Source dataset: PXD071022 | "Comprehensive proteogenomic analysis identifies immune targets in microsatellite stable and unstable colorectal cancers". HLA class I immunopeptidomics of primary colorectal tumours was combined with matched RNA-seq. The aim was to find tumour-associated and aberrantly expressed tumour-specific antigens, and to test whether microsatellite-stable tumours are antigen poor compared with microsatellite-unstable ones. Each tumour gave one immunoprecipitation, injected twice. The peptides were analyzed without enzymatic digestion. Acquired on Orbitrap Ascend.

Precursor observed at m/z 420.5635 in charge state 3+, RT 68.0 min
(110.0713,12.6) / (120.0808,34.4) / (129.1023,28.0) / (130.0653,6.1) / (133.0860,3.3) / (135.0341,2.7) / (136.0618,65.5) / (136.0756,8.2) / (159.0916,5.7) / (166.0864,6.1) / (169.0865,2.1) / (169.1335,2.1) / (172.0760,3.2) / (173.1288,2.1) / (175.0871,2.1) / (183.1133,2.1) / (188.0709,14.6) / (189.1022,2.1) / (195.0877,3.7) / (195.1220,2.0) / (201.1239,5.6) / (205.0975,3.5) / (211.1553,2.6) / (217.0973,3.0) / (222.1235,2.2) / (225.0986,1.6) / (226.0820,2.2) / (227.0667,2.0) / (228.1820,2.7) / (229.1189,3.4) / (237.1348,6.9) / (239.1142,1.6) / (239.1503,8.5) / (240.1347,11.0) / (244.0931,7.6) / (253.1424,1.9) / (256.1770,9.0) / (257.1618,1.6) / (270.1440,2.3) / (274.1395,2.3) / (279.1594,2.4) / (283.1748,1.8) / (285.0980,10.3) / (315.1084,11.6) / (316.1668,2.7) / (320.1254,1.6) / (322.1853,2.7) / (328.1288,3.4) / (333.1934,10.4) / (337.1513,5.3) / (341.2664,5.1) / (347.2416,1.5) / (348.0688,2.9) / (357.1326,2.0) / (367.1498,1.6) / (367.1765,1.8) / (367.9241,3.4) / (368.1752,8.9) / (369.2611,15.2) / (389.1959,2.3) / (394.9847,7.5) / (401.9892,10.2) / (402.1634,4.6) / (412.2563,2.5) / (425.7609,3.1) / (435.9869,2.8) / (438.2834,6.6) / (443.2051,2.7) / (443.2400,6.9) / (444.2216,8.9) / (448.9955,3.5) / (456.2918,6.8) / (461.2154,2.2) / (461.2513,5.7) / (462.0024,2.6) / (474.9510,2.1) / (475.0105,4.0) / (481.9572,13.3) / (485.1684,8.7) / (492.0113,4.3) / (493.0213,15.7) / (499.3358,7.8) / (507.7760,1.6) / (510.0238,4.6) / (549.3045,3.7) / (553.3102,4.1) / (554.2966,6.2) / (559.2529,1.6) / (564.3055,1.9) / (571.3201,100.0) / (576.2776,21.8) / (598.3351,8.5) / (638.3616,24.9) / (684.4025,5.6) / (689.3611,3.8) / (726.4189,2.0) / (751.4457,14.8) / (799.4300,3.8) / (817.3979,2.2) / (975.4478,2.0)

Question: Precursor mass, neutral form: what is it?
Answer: 1258.669 Da. Working: subtract the proton mass 1.00728 from the m/z, then multiply by 3.

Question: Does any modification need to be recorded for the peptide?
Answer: No, there is none to report.

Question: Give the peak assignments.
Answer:
y1 205.0975
y2 333.1934
y3 461.2513
y4 576.2776
y5 689.3611
b2 256.1770
b3 369.2611
b4 456.2918
b5 571.3201
b6 684.4025
b7 799.4300
y2-NH3 316.1668
y3-H2O 443.2400
y3-NH3 444.2216
y4-NH3 559.2529
b2-NH3 239.1503
b2-NH3++ 120.0808
b4-H2O 438.2834
b5-H2O 553.3102
b5-NH3 554.2966
a2 228.1820
a3 341.2664
immonium W 159.0916

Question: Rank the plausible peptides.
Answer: RVLSDLDQKW
Probability correct: 99%

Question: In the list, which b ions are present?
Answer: b2, b3, b4, b5, b6 and b7.

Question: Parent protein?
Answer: Tyrosine-protein phosphatase non-receptor type 23 (PTPN23, Q9H3S7), residues 642 to 651.